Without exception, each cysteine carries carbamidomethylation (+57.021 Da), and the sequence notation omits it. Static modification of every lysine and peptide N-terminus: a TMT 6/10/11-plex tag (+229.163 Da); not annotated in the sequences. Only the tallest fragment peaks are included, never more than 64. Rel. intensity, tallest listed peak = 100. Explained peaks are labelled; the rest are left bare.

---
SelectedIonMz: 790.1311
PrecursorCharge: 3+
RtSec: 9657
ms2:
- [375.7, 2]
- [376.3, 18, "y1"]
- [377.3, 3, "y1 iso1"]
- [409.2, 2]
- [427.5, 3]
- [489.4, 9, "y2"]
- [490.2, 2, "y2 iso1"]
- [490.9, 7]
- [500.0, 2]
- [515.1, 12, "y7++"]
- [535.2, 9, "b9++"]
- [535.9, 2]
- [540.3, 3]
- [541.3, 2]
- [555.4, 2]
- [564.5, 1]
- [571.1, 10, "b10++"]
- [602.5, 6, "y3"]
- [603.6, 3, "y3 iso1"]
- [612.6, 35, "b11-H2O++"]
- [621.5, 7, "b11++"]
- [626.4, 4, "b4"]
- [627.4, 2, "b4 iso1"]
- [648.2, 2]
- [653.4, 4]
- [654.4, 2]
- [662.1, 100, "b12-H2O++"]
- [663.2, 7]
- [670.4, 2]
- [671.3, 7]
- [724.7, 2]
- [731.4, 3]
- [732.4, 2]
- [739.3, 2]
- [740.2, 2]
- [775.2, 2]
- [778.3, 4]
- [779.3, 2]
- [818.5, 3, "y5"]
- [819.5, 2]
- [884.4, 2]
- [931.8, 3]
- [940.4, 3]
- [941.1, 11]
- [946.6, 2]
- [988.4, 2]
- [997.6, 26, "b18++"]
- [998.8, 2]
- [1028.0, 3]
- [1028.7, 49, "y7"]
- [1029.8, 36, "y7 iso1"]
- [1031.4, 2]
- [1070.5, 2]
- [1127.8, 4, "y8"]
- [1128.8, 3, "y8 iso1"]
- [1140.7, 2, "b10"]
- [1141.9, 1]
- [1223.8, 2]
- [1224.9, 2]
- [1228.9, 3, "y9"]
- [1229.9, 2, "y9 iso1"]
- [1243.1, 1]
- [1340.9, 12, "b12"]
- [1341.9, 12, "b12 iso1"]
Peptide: N[Deamidated]PLALDSGAATVPLSELLK
Confidence: 90%
Elemental formula: C101[13C]8H184N22[15N]2O33
Matched intensity: 78%
From protein: Pyruvate:ferredoxin oxidoreductase (PAPYR_13313, A0ABQ8U3Y7)
Taxon: Paratrimastix pyriformis

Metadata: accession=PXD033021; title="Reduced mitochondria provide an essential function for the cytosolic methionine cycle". Sample source (organism): Paratrimastix pyriformis. The sample: material: cells; tmt channels: differential centrifugation subcellular fractions (LOPIT). Proteins were subjected to digestion with trypsin. Fragment spectra were generated by CID and measured on Orbitrap Fusion. Fragment m/z values are accurate only to about 0.5.